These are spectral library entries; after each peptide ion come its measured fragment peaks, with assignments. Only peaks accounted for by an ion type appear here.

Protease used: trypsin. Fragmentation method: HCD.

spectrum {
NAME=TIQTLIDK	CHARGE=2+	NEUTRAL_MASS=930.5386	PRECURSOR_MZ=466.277
        mass    intensity        label
    101.0709          103        imm Q
    129.1022          101       y1-H2O
    130.0862           31       y1-NH3
    147.1127           73           y1
    187.1439         1000           a2
    215.1388          151           b2
    230.1132           49      int(QT)
    262.1395          137           y2
    325.1869           47       b3-H2O
    343.1974           90           b3
    350.2052           50     y6-H2O++
    375.2235          106           y3
    456.2815           34    int(IQTL)
    488.3074           58           y4
    589.3549          126           y5
    699.4023          119       y6-H2O
    700.3874          229       y6-NH3
    717.4130          332           y6
}
Assignment confidence: firm

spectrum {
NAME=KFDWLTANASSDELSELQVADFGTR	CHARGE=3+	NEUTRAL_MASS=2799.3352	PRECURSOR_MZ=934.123
        mass    intensity        label
    333.1881          223           y3
    480.2559          600           y4
    595.2825          447           y5
    666.3196          944           y6
    690.3595          268           b5
    765.3876         1000           y7
    862.4437          233           b7
    876.4236          231       y8-NH3
    893.4457          965           y8
   1006.5306          663           y9
   1047.5215          231           b9
   1135.5699          381          y10
   1222.6024          693          y11
   1465.6544          253          b13
   1466.6587          263  b13 isotope
}
Assignment confidence: firm

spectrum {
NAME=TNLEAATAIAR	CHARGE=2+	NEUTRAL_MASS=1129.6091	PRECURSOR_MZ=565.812
        mass    intensity        label
    175.1187           73           y1
    188.1027           45           a2
    199.0711           46       b2-NH3
    200.1391           41   int(NL-CO)
    215.1388           43   int(LE-CO)
    216.0976          766           b2
    228.1341           43      int(NL)
    243.1336           77      int(LE)
    246.1557           49           y2
    311.1712           37       b3-H2O
    312.1550           47       b3-NH3
    329.1816          180           b3
    359.2399           51           y3
    430.2770           94           y4
    441.1979           52       b4-NH3
    458.2241           43           b4
    512.2340           33       b5-NH3
    531.3242          249           y5
    602.3609          467           y6
    655.3876           37       y7-H2O
    673.3983         1000           y7
    784.4302           81       y8-H2O
    802.4406          909           y8
    915.5240          625           y9
}
Assignment confidence: firm

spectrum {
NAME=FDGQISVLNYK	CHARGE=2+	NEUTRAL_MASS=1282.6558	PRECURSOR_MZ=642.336
        mass    intensity        label
    120.0805          646        imm F
    129.1020          123       y1-H2O
    147.1125           86           y1
    186.0868          187      int(GQ)
    201.1229          228      int(IS)
    235.1072          312           a2
    263.1021          415           b2
    301.1136          145     int(DGQ)
    310.1756          148           y2
    424.2186          260           y3
    430.1717          102       b4-H2O
    448.1820          223           b4
    537.3022          334           y4
    636.3707          192           y5
    723.4022         1000           y6
    836.4864          712           y7
   1004.5374           82       y9-NH3
   1021.5652          444           y9
   1136.5911          215          y10
}
Assignment confidence: firm

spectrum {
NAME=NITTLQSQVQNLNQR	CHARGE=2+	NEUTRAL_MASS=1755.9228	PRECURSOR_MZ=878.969
        mass    intensity        label
    175.1187           68           y1
    200.1391          370           a2
    228.1340          344           b2
    242.1497           53      int(LQ)
    303.1772           60           y2
    311.1710           90       b3-H2O
    329.1818          118           b3
    412.2189          329       b4-H2O
    417.2202          221           y3
    430.2297           77           b4
    444.2451           39    int(TTLQ)
    525.3027          182       b5-H2O
    530.3041          135           y4
    543.3128           57           b5
    644.3469          262           y5
    671.3718           58           b6
    755.3815           51       y6-NH3
    758.4035           66           b7
    772.4053          443           y6
    871.4738          381           y7
    982.5056           55       y8-NH3
    985.5283           38           b9
    999.5313          289           y8
   1069.5376           95       y9-NH3
   1086.5634         1000           y9
   1196.6112           66      y10-H2O
   1197.5970          210      y10-NH3
   1214.6213          852          y10
   1310.6780           39      y11-NH3
   1327.7046          346          y11
   1411.7278           63      y12-NH3
   1428.7513          292          y12
   1512.7740           52      y13-NH3
   1529.7986          294          y13
}
Assignment confidence: firm

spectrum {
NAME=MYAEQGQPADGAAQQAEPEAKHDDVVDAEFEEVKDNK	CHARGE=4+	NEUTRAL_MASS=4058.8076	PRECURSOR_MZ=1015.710
        mass    intensity        label
    201.0868           98      int(AE)
    261.1554          170           y2
    267.1159          374           a2
    295.1108          313           b2
    314.1457          144     int(QGQ)
    329.1454          134     int(AEQ)
    366.1479          282           b3
    376.1825          109           y3
    495.1906          158           b4
    504.2773          118           y4
    623.2491          160           b5
    808.3289          266           b7
    944.9308          102        y16++
   1008.4987          136           y8
   1084.8344         1000       y30+++
   1146.5267          107       y32+++
   1157.5433          517        y20++
   1208.5771          234          y10
   1222.0634          101        y21++
   1257.5824          234        y22++
   1313.0997          141    y23-NH3++
   1321.6110          118        y23++
   1323.6035          204          y11
   1421.1566          122        y25++
   1485.1903           97        y27++
   1626.7457          119        y30++
   1627.2469          327 y30++ isotope
}
Assignment confidence: firm